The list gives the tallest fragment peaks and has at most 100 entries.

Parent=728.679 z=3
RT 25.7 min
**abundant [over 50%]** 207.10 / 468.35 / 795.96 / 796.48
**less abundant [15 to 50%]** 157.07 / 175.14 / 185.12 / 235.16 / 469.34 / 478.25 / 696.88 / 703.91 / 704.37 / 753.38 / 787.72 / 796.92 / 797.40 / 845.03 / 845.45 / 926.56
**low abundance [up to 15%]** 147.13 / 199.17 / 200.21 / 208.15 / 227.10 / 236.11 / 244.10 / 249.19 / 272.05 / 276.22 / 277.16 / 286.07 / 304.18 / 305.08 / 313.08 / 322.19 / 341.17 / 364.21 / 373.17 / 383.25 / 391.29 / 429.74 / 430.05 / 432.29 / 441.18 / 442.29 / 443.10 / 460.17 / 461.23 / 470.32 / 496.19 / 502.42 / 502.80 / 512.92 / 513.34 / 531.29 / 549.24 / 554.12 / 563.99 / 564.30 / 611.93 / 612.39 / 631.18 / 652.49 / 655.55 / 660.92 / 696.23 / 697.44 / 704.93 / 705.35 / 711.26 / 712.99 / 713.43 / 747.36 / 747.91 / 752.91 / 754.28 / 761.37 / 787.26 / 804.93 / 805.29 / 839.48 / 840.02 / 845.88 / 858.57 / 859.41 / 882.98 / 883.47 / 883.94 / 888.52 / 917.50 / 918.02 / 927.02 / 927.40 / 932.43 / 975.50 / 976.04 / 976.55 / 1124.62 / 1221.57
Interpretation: SFSSSPSPSPTPS[Phospho]PHRPPVR
Match probability: 95%
Monoisotopic mass: 2183.0161 Da
Share of listed intensity explained: 45%
Backbone bonds with an ion: 13 of 19
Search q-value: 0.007
Source protein: Zinc finger CCCH domain-containing protein 18 (Zc3h18, Q0P678)
Protein positions: 597-616
Species: Mus musculus
Peaks accounted for:
- 175.14: y1 +R
- 468.35: y4 +PPV
- 761.37: y6 +HR
- 858.57: y7 +P
- 612.39: y10^2 +TPS[Phospho]
- 660.92: y11^2 +P
- 704.37: y12^2 +S
- 752.91: y13^2 +P
- 796.48: y14^2 +S
- 845.03: y15^2 +P
- 888.52: y16^2 +S
- 975.50: y18^2 +SS
- 235.16: b2 +SF
- 322.19: b3 +S
- 496.19: b5 +SS
- 157.07: y1-H2O
- 839.48: y16-H3PO4^2
- 882.98: y17-H3PO4^2
- 926.56: y18-H3PO4^2
- 304.18: b3-H2O
- 391.29: b4-H2O
- 478.25: b5-H2O
- 207.10: a2
- 696.23: parent-H3PO4^3
- 469.34: y4 iso1

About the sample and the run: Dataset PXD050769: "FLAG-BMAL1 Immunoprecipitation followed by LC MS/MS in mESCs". The sample comes from Mus musculus. Sample details: strain: embryonic stem cells; material: nuclear extract; genotype: FLAG-BMAL1 expressing; treatment: anti-FLAG immunoprecipitation; extract: anti-FLAG pull-down, on-bead tryptic digest. Proteins were subjected to digestion with trypsin. MS/MS on LTQ Orbitrap, fragmentation by HCD. MS2 resolution: low (0.5 m/z tolerance).